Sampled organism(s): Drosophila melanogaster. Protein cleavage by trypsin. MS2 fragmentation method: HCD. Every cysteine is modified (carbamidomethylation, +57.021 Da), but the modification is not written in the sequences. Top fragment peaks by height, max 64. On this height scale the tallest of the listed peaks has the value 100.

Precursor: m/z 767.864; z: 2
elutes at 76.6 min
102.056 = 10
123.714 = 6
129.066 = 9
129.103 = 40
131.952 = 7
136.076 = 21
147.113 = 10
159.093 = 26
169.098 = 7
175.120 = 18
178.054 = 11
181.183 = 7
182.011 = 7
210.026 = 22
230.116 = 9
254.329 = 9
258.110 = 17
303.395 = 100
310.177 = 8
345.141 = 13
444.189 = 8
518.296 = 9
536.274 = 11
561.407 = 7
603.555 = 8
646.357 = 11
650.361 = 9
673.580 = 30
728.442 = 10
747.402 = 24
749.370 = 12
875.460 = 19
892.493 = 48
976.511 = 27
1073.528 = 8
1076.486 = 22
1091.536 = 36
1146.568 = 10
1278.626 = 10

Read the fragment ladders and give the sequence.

With m/z 767.864 and charge 2+, the precursor has a neutral mass of 1533.713 Da.

y ladder, starting at 19.018 for water plus a proton, read from the C-terminus:
y1 175.120: +156.102 = R
y 518.296: +343.176 = residues left unassigned
y 646.357: +128.061 = Q
y 747.402: +101.045 = T
y 875.460: +128.058 = Q
y 976.511: +101.051 = T
y 1091.536: +115.025 = D
Step from the last y ion to MH+: 443.18 = residues left unassigned

Beginning at a proton (1.007), read the b ions from the N-terminus:
b 129.066: +128.059 = a mass that would fit Q, or A + G
b 258.110: +129.044 = E
b 444.189: +186.079 = W

That gives (128.059 Da)EWDTQTQ(343.176 Da)R; these steps do not settle the rest.

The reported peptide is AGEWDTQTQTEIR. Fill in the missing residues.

Gap 128.059 -> AG (128.059)
Gap 343.176 -> TEI (343.174)
Total: 1533.706 Da calculated, 1533.713 Da from the precursor.

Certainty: 0.99
Fragment matches: immonium E = 102.056; b2 = 129.066; immonium W = 159.093; y1 = 175.120; a3 = 230.116; b3 = 258.110; internal-DTQ = 345.141; b4 = 444.189; y4 = 518.296; y5 = 646.357; y6 = 747.402; y7 = 875.460; y8 = 976.511; y9-H2O = 1073.528; y9 = 1091.536